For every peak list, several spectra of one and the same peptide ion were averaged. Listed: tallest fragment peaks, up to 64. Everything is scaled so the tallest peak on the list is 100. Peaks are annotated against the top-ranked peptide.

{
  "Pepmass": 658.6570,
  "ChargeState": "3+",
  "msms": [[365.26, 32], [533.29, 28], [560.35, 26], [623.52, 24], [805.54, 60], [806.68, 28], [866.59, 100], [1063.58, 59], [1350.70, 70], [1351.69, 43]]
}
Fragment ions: 805.54 [y7], 1063.58 [y9 +EE], 1350.70 [y12 +DAT], 866.59 [y16²⁺], 806.68 [y7 isotope], 1351.69 [y12 isotope]
Peptide: LENGPLDATEEVHHGVEK
Estimated confidence: 0.60
Not ruled out: something else (0.40)

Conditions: This sample is of Zea mays origin. The peptide ions were fragmented by HCD. The fragment scans are low resolution (about ±0.5 m/z).